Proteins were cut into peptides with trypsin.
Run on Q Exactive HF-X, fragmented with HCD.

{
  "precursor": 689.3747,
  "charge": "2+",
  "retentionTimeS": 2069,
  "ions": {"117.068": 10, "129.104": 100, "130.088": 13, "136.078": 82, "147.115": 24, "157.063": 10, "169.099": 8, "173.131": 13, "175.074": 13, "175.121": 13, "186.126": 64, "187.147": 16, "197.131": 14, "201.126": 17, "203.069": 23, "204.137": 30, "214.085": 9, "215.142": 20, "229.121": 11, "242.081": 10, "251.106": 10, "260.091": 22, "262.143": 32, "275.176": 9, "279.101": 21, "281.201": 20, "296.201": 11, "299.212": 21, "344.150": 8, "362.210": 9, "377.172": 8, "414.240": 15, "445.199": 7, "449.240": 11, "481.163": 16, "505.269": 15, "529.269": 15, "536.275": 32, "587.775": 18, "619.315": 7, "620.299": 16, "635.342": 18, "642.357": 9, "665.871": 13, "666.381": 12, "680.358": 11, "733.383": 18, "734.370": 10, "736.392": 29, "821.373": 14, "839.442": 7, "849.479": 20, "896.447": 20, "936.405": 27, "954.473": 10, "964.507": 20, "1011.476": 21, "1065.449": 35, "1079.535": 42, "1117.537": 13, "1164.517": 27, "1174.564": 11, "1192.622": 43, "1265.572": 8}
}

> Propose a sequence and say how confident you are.
GKLDDLTVSSSAGK
Estimated confidence: almost certain, 99%

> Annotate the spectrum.
129.104 y1-H2O; 130.088 y1-NH3; 147.115 y1; 169.099 b2-NH3; 186.126 b2; 204.137 y2; 275.176 y3; 281.201 b3-H2O; 299.212 b3; 344.150 LDD internal; 362.210 y4; 414.240 b4; 445.199 DDLT internal; 449.240 y5; 529.269 b5; 536.275 y6; 635.342 y7; 642.357 b6; 736.392 y8; 849.479 y9; 964.507 y10; 1079.535 y11; 1192.622 y12
Probably mixed in: ITVEDSDSEVER, charge 2, m/z 689.83; its peaks: 175.121 y1; 215.142 b2; 619.315 y5; 821.373 y7; 936.405 y8; 1065.449 y9; 1164.517 y10; 1265.572 y11